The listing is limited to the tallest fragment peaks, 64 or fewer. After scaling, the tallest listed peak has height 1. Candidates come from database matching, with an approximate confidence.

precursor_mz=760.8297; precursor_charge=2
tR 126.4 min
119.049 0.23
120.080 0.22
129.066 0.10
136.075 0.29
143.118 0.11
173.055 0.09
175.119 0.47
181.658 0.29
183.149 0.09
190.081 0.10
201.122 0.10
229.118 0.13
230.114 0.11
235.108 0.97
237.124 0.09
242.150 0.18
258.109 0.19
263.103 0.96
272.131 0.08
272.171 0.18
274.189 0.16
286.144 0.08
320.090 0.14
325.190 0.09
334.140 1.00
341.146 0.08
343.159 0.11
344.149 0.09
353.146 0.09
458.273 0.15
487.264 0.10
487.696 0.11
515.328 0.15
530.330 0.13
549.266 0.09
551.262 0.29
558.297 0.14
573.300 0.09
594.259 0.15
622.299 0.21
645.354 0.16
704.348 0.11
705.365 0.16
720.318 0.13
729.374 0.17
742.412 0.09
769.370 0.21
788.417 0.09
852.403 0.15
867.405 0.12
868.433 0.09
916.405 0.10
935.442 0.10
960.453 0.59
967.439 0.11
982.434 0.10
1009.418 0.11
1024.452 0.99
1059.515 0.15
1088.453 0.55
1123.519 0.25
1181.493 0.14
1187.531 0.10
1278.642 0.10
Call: DFAVGDM(+15.99)FATQM(+15.99)R
Chance of being right: 0.99
Formula: C64H97N17O22S2
Calculated mass: 1519.6436 Da
Precursor error: +0.9 ppm
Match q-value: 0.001
Protein: Possible glyoxalase II (Hydroxyacylglutathione hydrolase) (GLX II) (Rv0634c, I6Y4A5)
Location: 16-28
Measured neutral mass: 1519.645 Da
Order not shown by the fragments: D1-F2, G5-D6, T10-M12
Identified fragments: [(120.080, "imm F"), (173.055, "internal GD"), (175.119, "y1"), (230.114, "internal TQ"), (235.108, "a2"), (263.103, "b2"), (320.090, "internal GDM(+15.99)"), (334.140, "b3"), (487.264, "y4-CH4SO"), (551.262, "y4"), (558.297, "y5-CH4SO"), (594.259, "y10++"), (622.299, "y5"), (705.365, "y6-CH4SO"), (769.370, "y6"), (852.403, "y7-CH4SO"), (916.405, "y7"), (967.439, "y8-CH4SO"), (1024.452, "y9-CH4SO"), (1088.453, "y9"), (1123.519, "y10-CH4SO"), (1181.493, "b11-H2O"), (1187.531, "y10")]

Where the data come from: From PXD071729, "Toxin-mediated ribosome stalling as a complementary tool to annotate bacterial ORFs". The sample derives from Mycobacterium tuberculosis H37Rv. Protease used: trypsin. The instrument was Orbitrap Eclipse.